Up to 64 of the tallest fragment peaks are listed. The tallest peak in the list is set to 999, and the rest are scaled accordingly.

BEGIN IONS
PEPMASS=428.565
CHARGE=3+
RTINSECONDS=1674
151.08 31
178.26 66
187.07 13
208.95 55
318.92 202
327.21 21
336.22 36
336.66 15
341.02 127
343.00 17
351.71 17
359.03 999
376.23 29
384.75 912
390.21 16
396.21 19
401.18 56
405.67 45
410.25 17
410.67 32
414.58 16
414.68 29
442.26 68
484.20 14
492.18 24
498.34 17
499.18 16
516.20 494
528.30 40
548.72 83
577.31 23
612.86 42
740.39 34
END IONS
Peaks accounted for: {"498.34": "y4", "384.75": "y6^2", "442.26": "y7^2", "401.18": "b3", "516.20": "b4", "376.23": "y6-NH3^2", "499.18": "b4-NH3"}
Rank 1: REDDNRILRP
ID confidence: highly likely, 90%
Formula: C52H90N20O18 | Theoretical neutral mass: 1282.6742 Da | Matched intensity: 44% | Cleavages seen: 3 of 9 | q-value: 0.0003 | Protein: Splicing factor 1 (SF1, Q15637) | Taxon: Homo sapiens | Measured neutral mass: 1282.673 Da | Order not shown by the fragments: R1-D3, N5-R6, I7-P10

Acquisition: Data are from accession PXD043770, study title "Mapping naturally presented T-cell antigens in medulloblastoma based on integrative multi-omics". Source species: Homo sapiens. Recorded for this sample: material: brain tumor tissue; clinical group: medulloblastoma; extract: HLA class I immunoprecipitation (W6/32). The peptides were analyzed without enzymatic digestion. Instrument: Orbitrap Fusion Lumos, CID.